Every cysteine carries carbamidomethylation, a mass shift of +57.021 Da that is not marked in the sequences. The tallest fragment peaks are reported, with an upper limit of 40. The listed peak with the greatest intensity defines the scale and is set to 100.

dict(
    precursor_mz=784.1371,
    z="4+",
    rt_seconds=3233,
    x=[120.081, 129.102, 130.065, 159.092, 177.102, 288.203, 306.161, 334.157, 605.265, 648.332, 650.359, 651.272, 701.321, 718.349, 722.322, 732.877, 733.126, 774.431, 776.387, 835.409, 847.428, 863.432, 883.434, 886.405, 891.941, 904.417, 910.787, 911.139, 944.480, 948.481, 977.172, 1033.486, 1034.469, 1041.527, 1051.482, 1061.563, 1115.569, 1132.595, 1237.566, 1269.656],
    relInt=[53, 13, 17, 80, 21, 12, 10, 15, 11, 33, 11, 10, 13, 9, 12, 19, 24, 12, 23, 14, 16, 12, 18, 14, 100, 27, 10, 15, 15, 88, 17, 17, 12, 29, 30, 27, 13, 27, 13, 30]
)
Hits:
#1 QGFGSQLGEFWLGNDNIHALTAQGSSELR selected as M+1 - good
PTMs: none | Chemical formula: C137H206N40O45 | Theoretical neutral mass: 3131.5061 Da | Intensity explained: 78% | Protein match: Ficolin-1 (FCN1, O00602) | Location: 177-205 | Organism: Homo sapiens | Precursor neutral mass: 3132.519 Da (M+1 peak)
Peak identities:
288.203,y2
648.332,y6
776.387,y7
847.428,y8
948.481,y9
1061.563,y10
1132.595,y11
1269.656,y12
863.432,y16^2+
891.941,y17^2+
1041.527,y19^2+
605.265,b6
718.349,b7
904.417,b9
1051.482,b10
1237.566,b11
1115.569,y11-17
883.434,y17-17^2+
701.321,b7-17
886.405,b9-18
1033.486,b10-18
1034.469,b10-17
306.161,int. FW-28
334.157,int. FW
120.081,imm. F
159.092,imm. W

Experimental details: The sample was sourced from Homo sapiens. The digest was prepared with trypsin. Fragmentation method: HCD.